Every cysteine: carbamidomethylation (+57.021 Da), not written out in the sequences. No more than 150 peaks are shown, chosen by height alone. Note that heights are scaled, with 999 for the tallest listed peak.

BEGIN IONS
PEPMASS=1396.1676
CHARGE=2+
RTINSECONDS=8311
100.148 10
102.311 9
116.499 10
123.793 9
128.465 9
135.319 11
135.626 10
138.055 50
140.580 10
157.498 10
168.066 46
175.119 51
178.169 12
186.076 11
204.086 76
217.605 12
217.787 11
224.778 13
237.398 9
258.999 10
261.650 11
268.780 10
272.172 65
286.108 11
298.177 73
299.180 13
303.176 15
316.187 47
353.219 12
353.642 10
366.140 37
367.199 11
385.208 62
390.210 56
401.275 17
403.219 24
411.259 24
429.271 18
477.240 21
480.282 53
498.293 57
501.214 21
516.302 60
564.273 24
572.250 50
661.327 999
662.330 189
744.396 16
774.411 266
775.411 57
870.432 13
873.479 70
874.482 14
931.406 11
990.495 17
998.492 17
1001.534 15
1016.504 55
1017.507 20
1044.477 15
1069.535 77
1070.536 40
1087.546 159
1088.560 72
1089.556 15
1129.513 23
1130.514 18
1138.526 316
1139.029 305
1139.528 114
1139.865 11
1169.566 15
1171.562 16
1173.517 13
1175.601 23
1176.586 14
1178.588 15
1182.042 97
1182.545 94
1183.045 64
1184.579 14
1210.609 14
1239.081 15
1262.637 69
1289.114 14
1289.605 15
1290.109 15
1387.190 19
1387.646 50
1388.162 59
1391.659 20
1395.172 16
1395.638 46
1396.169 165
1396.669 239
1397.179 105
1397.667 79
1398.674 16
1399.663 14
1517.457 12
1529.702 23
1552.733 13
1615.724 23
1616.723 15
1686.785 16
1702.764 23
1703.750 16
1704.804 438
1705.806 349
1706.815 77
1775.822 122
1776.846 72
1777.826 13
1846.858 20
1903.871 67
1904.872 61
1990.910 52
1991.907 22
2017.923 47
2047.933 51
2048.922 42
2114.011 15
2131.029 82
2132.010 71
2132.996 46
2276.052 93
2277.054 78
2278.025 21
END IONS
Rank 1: ITTLSPMGSGAAPSEESSSQVLPSSSQR (strong)
Modifications: none | Theoretical neutral mass: 2790.3342 Da | Explained intensity: 81% | Taxon: Homo sapiens | Observed mass: 2790.321 Da | Residues whose order the peaks leave open: I1-T2, P6-M7, S14-E15
Fragment assignments: y1 (175.12); b3-H2O (298.18); b3-H2O isotope (299.18); y2 (303.18); b3 (316.19); int. LPSS (385.21); y3 (390.21); a4 (401.28); int. TTLS (403.22); b4-H2O (411.26); b4 (429.27); y4 (477.24); b5-H2O (498.29); int. PMGSGA (501.21); b5 (516.30); y5 (564.27); y6 (661.33); y6 isotope (662.33); b7 (744.40); y7 (774.41); y7 isotope (775.41); b9-H2O (870.43); y8 (873.48); y8 isotope (874.48); b11-H2O (998.49); y9 (1001.53); b11 (1016.50); b11 isotope (1017.51); b12-H2O (1069.54); b12-H2O isotope (1070.54); b12 (1087.55); y23-H2O^2+ (1129.51); y23^2+ (1138.53); y23^2+ isotope (1139.03); y23^2+ 2nd isotope (1139.53); y24-NH3^2+ (1173.52); y11 (1175.60); y24^2+ (1182.04); y24^2+ isotope (1182.55); y24^2+ 2nd isotope (1183.05); b13 (1184.58); y12 (1262.64); y26^2+ (1289.11); y26^2+ isotope (1289.61); y26^2+ 2nd isotope (1290.11); parent-H2O^2+ (1387.19); parent-NH3^2+ (1387.65); y13 (1391.66); parent^2+ (1396.17); parent^2+ isotope (1396.67); parent^2+ 2nd isotope (1397.18); b16 (1529.70); y16-H2O (1686.79); y16 (1704.80); y16 isotope (1705.81); y16 2nd isotope (1706.82); y17 (1775.82); y18 (1846.86); y19 (1903.87); y19 isotope (1904.87); y20 (1990.91); y20 isotope (1991.91); b21 (2017.92); y21 (2047.93); y21 isotope (2048.92); b22-NH3 (2114.01); b22 (2131.03); y23 (2276.05); y23 isotope (2277.05)

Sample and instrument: Material from Homo sapiens was analysed. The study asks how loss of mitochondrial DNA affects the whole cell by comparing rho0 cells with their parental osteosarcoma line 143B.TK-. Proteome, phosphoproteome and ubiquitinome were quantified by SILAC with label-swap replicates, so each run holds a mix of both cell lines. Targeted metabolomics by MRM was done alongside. Cleavage enzyme: trypsin. These are HCD spectra.